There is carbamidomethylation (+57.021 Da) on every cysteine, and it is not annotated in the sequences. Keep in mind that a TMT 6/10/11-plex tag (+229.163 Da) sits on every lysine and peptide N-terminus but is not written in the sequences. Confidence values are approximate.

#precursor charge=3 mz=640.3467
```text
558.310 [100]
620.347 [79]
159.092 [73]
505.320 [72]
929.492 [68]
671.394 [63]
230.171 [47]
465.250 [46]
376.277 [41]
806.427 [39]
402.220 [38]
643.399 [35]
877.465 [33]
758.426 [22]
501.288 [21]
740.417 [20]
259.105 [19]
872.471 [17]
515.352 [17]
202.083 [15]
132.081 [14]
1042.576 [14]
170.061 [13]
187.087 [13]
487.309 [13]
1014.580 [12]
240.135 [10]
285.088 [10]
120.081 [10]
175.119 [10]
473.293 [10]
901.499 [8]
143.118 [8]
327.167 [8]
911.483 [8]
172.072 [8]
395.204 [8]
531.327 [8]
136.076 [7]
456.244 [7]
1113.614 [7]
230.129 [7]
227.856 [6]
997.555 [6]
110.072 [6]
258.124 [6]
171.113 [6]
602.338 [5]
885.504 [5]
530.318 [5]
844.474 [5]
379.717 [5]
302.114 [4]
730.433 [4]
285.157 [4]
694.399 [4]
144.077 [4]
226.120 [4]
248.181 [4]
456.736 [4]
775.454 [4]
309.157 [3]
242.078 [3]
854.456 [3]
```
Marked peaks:
376.28: y1
505.32: y2
620.35: y3
806.43: y4
877.47: y5
402.22: b2
501.29: b3
558.31: b4
671.39: b5
758.43: b6
872.47: b7
929.49: b8
1042.58: b9
1113.61: b10
487.31: y2-H2O
602.34: y3-H2O
395.20: y4-NH3(2+)
740.42: b6-H2O
854.46: b7-H2O
911.48: b8-H2O
473.29: a3
530.32: a4
643.40: a5
730.43: a6
844.47: a7
901.50: a8
1014.58: a9
143.12: internal GI-CO
144.08: internal NG-CO
171.11: internal GI
172.07: internal NG
202.08: internal SN
230.13: internal AW-CO
258.12: internal AW
259.11: internal SNG
285.16: internal NGL
302.11: internal WD
159.09: W immonium
230.17: cleaved tag
Candidate sequences:
1. GDVGISNGLAWDEK	0.99
Elemental formula: C79[13C]8H137N19[15N]2O27
Theoretical neutral mass: 1918.0202 Da
Share of listed intensity explained: 81%
Bonds covered: 12 of 13
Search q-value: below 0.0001
Observed mass: 1918.018 Da
Order not fixed by the main ion series: G1-D2

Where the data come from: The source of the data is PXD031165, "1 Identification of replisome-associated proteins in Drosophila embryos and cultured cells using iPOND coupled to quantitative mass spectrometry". Sample organism: Drosophila melanogaster. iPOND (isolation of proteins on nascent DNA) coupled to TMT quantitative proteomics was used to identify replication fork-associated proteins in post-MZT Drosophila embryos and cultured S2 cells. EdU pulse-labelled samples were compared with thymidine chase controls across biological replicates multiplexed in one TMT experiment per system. The sample: extract: iPOND streptavidin pull-down of EdU-labelled nascent chromatin; multiplexed conditions: EdU pulse and thymidine chase replicates. The proteins underwent trypsin digestion. Fragmentation type: HCD.